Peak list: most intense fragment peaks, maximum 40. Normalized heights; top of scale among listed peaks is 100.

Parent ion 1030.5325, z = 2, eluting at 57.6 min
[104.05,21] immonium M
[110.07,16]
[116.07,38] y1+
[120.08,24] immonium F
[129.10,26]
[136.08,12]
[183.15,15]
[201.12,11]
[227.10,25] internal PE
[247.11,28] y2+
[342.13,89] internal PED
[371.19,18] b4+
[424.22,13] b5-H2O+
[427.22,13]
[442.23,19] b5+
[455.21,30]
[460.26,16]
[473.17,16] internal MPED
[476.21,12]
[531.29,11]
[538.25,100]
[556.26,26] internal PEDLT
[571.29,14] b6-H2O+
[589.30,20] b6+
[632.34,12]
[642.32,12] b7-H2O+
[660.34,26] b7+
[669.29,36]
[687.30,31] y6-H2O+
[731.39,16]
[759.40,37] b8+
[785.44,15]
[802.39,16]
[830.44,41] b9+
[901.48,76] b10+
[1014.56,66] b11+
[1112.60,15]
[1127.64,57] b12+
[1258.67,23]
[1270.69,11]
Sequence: EGIAAFAVAAILMPEDLTMP [99%]
Elemental formula: C93H150N20O28S2; Calculated monoisotopic mass: 2059.0370 Da; Mass error: +6.5 ppm; Intensity explained: 63%

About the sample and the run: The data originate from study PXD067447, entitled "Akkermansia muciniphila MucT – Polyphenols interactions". organism=Akkermansia muciniphila ATCC BAA-835. The sample: strain: MucT (ATCC BAA-835); material: cells; medium: basal medium; treatment: vehicle control; time: 12 h. Digestion of the proteins employed trypsin. Spectra were recorded on Orbitrap Exploris 480 using HCD fragmentation.